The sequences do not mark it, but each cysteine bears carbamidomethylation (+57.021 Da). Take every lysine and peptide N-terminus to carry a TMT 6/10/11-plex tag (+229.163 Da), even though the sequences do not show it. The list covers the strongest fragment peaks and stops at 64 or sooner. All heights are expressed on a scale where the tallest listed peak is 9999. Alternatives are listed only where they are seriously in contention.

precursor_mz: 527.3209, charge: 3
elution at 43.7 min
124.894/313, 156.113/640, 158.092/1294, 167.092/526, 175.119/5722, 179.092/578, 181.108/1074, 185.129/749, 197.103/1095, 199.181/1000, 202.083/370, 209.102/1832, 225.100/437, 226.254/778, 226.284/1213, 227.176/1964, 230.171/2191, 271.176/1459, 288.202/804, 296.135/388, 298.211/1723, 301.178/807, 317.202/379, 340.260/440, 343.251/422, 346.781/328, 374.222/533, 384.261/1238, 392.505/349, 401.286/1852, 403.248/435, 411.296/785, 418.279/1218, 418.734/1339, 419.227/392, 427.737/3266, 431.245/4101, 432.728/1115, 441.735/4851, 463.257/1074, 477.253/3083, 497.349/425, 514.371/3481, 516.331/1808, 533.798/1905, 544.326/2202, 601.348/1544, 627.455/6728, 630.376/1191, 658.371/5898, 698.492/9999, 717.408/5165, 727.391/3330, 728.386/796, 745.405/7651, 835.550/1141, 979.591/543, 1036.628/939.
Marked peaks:
- 698.492: y6
- 745.405: b7
- 627.455: y5
- 658.371: b6
- 175.119: y1
- 717.408: a7
- 441.735: b8^2
- 431.245: b3
- 514.371: y4
- 727.391: b7-18
- 477.253: b9^2
- 544.326: b4
- 230.171: cleaved tag
- 227.176: int. LL
- 533.798: b10^2
- 401.286: y3
- 209.102: int. HA
- 516.331: a4
- 298.211: int. ALL
- 601.348: b5
- 271.176: y2-17
- 158.092: y1-17
- 384.261: y3-17
- 418.279: y7^2
- 630.376: a6
- 835.550: y7
- 432.728: b8-18^2
- 197.103: int. SH-28
- 181.108: int. HA-28
- 199.181: int. LL-28
- 1036.628: y10
- 288.202: y2
- 411.296: int. ALLL
- 185.129: int. AL
- 374.222: b2
- 340.260: int. LLL
- 225.100: int. SH
- 403.248: a3
- 497.349: y4-17
- 296.135: int. SHA
- 317.202: b1
- 202.083: int. GGS
Top candidate: SGGLGGSHALLLLR
P(correct): 0.99
Modified residues: only the fixed ones
Calculated monoisotopic mass: 1578.9409 Da
Error: +0.0 ppm
Explained intensity: 88%
Bond coverage: 13 of 13
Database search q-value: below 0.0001
From protein: Leucine-rich PPR motif-containing protein, mitochondrial (LRPPRC, P42704)
Position in protein: 115-128
Precursor neutral mass: 1578.941 Da
Order taken from the database: none

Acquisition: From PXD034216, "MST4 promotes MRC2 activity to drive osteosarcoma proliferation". The sample analysed here came from Homo sapiens. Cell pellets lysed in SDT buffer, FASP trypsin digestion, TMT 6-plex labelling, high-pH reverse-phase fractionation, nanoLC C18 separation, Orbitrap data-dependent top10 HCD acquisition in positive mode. Sample details: strain: SaOS-2; material: osteosarcoma cells; tmt mix: MST4 overexpression and empty vector control, three replicates each. Digestion enzyme: trypsin. Instrument and fragmentation method: Orbitrap Fusion, HCD.